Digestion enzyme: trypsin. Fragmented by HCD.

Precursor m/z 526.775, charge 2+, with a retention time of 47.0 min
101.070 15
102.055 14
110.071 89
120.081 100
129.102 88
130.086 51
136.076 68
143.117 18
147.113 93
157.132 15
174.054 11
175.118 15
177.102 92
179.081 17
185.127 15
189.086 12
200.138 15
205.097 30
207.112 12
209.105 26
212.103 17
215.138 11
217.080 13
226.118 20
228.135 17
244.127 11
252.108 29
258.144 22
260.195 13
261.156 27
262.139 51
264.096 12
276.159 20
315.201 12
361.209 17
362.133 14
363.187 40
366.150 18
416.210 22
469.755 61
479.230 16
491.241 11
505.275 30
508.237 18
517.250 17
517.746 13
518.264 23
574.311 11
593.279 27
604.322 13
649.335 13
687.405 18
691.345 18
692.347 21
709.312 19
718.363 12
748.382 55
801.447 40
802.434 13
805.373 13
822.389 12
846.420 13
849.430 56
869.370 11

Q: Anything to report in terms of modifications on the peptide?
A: Yes, this peptide has carbamylation on the N-terminus.

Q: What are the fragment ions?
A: y1 147.11, y2 262.14, y3 361.21, y5 574.31, y6 687.41, y7 801.45, y8^2 469.76, b2 252.11, b3 366.15, b4 479.23, b5 593.28, b6 692.35, y1-18 129.10, y1-17 130.09, y2-18 244.13, parent-17^2 518.26, H immonium 110.07

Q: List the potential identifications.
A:
  (+43.01)-AHNINVVDK (strong, 90%)

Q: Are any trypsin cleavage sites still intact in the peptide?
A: No missed cleavages.

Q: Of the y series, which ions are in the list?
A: y1, y2, y3, y5, y6, y7 and y8.

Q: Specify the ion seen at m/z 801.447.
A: Identity of m/z 801.447: y7 - the last 7 residues (NINVVDK), charge 1+.

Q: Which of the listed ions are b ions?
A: b2, b3, b4, b5 and b6.